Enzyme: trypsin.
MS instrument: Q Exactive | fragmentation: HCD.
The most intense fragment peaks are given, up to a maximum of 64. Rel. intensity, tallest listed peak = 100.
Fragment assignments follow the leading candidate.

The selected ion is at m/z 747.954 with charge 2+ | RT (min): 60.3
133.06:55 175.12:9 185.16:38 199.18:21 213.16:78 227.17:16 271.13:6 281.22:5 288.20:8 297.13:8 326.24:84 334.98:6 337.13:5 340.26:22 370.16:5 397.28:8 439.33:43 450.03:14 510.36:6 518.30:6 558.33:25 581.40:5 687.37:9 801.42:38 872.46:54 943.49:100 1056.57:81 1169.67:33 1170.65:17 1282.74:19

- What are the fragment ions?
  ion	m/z
y1	175.12
a2	185.16
int II-CO	199.18
b2	213.16
int II	227.17
y2	288.20
b3	326.24
int IIL	340.26
b4	439.33
y6	558.33
y7	687.37
y8	801.42
y9	872.46
y10	943.49
y11	1056.57
y12	1169.67
y13	1282.74

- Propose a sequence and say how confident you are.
  IVIILAANEGGGVLR, 0.99

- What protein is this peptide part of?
  Probable alpha-1,6-mannosyltransferase MNN10 (MNN10, P50108), residues 122 to 136.

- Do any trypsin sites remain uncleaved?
  There are none.